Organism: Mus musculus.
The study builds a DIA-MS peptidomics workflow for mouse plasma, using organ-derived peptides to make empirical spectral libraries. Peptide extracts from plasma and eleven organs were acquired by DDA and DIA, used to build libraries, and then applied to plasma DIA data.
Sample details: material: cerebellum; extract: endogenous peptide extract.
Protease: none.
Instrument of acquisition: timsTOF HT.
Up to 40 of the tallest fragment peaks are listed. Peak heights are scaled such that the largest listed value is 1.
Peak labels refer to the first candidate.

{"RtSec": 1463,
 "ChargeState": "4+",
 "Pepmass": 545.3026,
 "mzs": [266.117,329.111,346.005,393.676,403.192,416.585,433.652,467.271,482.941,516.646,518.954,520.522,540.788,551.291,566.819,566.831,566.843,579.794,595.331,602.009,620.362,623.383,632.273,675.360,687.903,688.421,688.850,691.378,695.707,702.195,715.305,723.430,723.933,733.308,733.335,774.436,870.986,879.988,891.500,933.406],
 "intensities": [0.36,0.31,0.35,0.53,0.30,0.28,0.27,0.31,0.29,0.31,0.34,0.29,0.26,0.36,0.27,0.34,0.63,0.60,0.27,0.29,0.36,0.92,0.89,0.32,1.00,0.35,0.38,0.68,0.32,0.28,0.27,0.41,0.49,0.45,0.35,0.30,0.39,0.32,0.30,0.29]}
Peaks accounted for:
| m/z | ion |
|---|---|
| 691.38 | y5 |
| 891.50 | y7 +SL |
| 566.84 | y9++ +IK |
| 623.38 | y10++ +I |
| 687.90 | y11++ +E |
| 723.43 | y12++ +A |
| 879.99 | y15++ +PDT |
| 632.27 | b6 |
| 733.34 | b7 +T |
| 933.41 | b9 +AE |
| 870.99 | y15-H2O++ |
| 715.31 | b7-H2O |
| 393.68 | b8-H2O++ |
| 540.79 | prec-H2O++++ |
| 723.93 | y12++ isotope |
What it could be:
* HQGPPDTAEIIKSLPQKYR (prob. 90%)
Modified residues: none
Calculated monoisotopic mass: 2177.1593 Da
Error: +10.1 ppm
Backbone bonds with an ion: 8 of 18
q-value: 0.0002
Observed mass: 2177.181 Da